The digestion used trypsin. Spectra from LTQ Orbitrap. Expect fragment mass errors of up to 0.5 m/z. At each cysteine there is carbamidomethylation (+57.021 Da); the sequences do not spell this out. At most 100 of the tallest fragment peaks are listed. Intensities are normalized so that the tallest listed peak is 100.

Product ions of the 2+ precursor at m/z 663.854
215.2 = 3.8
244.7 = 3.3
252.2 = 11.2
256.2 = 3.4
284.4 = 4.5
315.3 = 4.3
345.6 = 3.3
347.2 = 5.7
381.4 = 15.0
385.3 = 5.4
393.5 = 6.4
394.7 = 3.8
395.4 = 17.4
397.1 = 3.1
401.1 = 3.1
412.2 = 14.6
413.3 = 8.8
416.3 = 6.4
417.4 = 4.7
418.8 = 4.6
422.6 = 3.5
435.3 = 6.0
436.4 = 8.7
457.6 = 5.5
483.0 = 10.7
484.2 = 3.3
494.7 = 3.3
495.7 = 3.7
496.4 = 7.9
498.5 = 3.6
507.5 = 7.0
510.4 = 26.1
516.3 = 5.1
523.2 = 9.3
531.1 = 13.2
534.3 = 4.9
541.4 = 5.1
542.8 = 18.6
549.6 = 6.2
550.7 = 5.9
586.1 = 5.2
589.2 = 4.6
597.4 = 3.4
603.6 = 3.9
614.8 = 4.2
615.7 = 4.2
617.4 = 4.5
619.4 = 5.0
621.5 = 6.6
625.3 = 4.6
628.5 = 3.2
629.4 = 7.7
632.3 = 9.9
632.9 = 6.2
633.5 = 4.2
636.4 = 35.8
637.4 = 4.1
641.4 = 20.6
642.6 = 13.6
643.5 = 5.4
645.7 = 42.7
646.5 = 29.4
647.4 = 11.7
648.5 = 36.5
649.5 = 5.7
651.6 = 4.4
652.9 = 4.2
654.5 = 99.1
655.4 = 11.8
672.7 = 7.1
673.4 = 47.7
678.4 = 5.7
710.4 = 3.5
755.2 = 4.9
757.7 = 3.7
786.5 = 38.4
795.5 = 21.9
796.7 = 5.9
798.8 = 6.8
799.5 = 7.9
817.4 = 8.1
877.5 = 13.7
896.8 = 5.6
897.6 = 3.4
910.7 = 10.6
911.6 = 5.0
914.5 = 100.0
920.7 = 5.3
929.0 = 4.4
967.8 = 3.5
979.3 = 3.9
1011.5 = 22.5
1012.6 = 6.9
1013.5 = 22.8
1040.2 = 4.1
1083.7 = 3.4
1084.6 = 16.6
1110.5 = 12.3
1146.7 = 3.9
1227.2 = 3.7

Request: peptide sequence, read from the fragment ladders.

The uncharged mass of the precursor at m/z 663.854 (2+) is 1325.693 Da.

Reading from the C-terminal end, the y series starts at water plus a proton (19.018):
y? 252.2: +233.2 = an unread stretch
y? 381.4: +129.2 = E
y? 510.4: +129.0 = E
y? 673.4: +163.0 = Y
y? 786.5: +113.1 = L/I
y? 914.5: +128.0 = K/Q
y? 1013.5: +99.0 = V
y? 1084.6: +71.1 = A
Taking the last y ion from MH+ leaves 242.1 = perhaps E + L/I, or K/Q + N (order unknown)

b series (read from the N-terminus; start 1.007, a proton):
b? 413.3: +412.3 = an unread stretch
b? 541.4: +128.1 = K/Q
b? 654.5: +113.1 = L/I
b? 817.4: +162.9 = Y
b? 1146.7: +329.3 = an unread stretch
Gap from the last b ion to MH+ - H2O: 162.0 = an unread stretch

Across the two ladders, b 1146.7 to the complement of y 252.2: 71.2 = A

So far the sequence reads (242.1 Da)AV(K/Q)LYEEA(162.0 Da), with masses in place of the unread parts. L = Leu or Ile.

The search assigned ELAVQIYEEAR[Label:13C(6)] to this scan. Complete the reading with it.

The gap of 242.1 is EL, calculated 242.127.
The gap of 162.0 is R[Label:13C(6)], calculated 162.121.
The whole peptide comes to 1325.692 Da, against 1325.693 measured.

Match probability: 99%
Annotation:
252.2	y2
381.4	y3
510.4	y4
673.4	y5
786.5	y6
914.5	y7
1013.5	y8
1084.6	y9
542.8	y9^2
413.3	b4
541.4	b5
654.5	b6
817.4	b7
1146.7	b10
395.4	b4-18
523.2	b5-18
636.4	b6-18
799.5	b7-18
215.2	a2
385.3	a4
655.4	b6 M+1